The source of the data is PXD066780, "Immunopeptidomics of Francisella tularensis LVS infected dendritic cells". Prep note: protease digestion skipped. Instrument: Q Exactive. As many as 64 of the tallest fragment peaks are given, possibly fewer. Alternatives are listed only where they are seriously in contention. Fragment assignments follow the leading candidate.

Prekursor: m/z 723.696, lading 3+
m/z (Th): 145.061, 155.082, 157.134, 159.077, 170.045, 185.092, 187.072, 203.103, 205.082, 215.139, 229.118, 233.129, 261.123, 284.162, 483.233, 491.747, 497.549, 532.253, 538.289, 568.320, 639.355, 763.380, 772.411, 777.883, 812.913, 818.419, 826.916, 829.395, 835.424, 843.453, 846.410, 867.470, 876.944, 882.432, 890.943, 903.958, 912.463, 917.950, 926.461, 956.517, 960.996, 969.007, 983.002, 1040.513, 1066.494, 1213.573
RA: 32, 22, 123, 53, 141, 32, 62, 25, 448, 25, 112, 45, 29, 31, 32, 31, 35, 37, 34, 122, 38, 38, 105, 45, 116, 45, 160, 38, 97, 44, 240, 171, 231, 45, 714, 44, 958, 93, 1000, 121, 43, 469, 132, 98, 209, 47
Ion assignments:
187.07  y2-H2O
205.08  y2
229.12  int(DI)
233.13  a2
261.12  b2
532.25  b4
568.32  int(PRSVQ)
639.36  int(PRSVQA)
818.42  a7
826.92  b14++
846.41  b7
882.43  b15-NH3++
890.94  b15++
917.95  b16-NH3++
926.46  b16++
956.52  y9
983.00  b17++
1040.51  b18++
1066.49  b9
1213.57  b10
Leading candidate: YPRDISNYGFPRSVQAIDA, confident, 99%
Formula: C97H145N27O30; Theoretical neutral mass: 2168.0651 Da; Taxon: Mus musculus; Precursor neutral mass: 2168.066 Da